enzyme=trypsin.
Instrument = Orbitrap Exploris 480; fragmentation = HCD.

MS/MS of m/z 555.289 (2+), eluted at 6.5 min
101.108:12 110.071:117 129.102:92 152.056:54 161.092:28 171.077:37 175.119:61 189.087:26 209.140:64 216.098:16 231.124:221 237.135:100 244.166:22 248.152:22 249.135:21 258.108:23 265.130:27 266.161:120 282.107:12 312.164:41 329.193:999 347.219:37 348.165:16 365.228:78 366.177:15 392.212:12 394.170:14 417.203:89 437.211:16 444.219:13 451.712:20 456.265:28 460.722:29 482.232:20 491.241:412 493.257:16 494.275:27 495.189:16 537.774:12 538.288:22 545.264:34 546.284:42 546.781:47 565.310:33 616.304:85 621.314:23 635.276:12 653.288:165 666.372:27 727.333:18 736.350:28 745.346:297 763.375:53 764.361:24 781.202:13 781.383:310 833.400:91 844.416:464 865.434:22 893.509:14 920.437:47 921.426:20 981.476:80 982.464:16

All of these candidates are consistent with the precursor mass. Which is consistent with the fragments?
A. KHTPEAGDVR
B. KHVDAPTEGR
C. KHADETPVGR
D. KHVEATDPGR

D, that is, KHVEATDPGR. Matched b and y ions: 5 for A, 7 for B, 5 for C and 14 for D.

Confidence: 99%
Fragment ions:
- 329.193: y(3)
- 844.416: y(8)
- 491.241: y(9) 2+
- 781.383: b(7)
- 745.346: y(7)
- 266.161: b(2)
- 110.071: H immonium
- 237.135: internal HV
- 616.304: y(6)
- 981.476: y(9)
- 365.228: b(3)
- 209.140: internal HV-CO
- 175.119: y(1)
- 763.375: b(7)-H2O
- 546.781: parent-H2O 2+ 13C
- 546.284: parent-H2O 2+
- 312.164: y(3)-NH3
- 347.219: b(3)-H2O
- 545.264: y(5)
- 565.310: b(5)
- 494.275: b(4)
- 764.361: b(7)-NH3
- 248.152: b(2)-H2O
- 249.135: b(2)-NH3
- 482.232: y(9)-H2O 2+
- 727.333: y(7)-H2O
- 437.211: internal HVEA
- 348.165: internal HVE-H2O
- 366.177: internal HVE
- 444.219: y(4)
- 101.108: a(1)
Probable second peptide in the scan: TSSPDQTTSGK, 2+, precursor 554.76. Ions: b(2) 189.087, y(4) 392.212, y(5) 493.257, y(7) 736.350, y(8) 833.400, y(9) 920.437